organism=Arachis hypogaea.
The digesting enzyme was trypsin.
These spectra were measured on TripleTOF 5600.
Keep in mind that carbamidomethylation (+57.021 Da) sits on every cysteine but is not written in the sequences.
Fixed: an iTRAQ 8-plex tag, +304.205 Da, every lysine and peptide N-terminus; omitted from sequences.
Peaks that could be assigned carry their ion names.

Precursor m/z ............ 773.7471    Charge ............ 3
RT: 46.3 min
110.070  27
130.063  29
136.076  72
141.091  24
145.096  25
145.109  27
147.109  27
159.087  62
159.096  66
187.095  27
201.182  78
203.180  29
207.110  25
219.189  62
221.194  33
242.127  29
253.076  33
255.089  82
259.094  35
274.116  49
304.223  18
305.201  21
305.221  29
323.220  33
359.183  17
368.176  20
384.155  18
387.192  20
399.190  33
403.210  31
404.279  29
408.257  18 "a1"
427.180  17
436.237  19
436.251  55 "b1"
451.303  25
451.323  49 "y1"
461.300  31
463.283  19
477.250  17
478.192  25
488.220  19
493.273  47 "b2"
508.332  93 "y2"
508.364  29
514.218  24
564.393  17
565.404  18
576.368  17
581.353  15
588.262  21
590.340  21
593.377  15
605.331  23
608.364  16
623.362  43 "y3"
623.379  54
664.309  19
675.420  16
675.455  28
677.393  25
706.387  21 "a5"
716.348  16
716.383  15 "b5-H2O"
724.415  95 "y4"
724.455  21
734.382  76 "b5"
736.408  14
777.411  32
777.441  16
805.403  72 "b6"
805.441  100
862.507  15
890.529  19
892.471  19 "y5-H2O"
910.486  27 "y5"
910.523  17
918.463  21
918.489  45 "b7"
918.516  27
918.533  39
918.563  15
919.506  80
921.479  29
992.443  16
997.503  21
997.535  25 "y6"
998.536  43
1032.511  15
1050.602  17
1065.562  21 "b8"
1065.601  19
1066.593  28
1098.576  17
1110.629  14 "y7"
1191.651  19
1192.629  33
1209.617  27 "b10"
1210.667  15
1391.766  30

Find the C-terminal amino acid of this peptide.
Lysine, i.e. K.

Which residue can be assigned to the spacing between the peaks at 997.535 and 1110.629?
gap=113.094; residue=leucine or isoleucine (L/I); residue mass=113.084

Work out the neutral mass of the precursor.
Subtract 1.00728 from the m/z and multiply the result by 3: 2318.219 Da.

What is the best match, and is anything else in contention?
MGPSGALFGSLSWTDGK
Confidence: very strong
Alternative assignments: none found